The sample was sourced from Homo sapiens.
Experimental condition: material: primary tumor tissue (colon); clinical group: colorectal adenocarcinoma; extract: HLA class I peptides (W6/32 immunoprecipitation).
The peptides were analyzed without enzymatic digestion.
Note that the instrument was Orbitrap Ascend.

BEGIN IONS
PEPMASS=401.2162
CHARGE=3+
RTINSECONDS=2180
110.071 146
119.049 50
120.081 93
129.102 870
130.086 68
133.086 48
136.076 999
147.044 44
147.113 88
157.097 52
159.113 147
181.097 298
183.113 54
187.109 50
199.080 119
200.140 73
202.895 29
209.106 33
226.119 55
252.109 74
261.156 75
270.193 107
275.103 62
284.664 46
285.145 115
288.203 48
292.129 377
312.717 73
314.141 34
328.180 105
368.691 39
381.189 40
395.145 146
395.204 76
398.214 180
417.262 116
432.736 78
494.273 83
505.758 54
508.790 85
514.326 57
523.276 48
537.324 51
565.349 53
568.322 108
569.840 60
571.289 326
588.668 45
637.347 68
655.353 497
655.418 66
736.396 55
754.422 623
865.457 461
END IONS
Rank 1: GVYQVSGLHNK, probability 99%
Elemental formula: C53H84N16O16
Share of listed intensity explained: 68%
Backbone bonds with an ion: 7 of 10
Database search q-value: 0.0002
Source protein: Tensin-1 (TNS1, Q9HBL0)
Measured neutral mass: 1200.627 Da
Fragment assignments:
ion	m/z
imm(H)	110.071
a2	129.102
y1-NH3	130.086
imm(Y)	136.076
y1	147.113
b2	157.097
internal VS-CO	159.113
internal VS	187.109
internal HN	252.109
y2	261.156
y5^2	284.664
internal YQ	292.129
y6^2	328.180
y3-NH3	381.189
internal SGLH	395.204
y3	398.214
y8-H2O^2	432.736
y4-NH3	494.273
y9^2	523.276
y5	568.322
y6-H2O	637.347
y6	655.353
y7	754.422
y8-NH3	865.457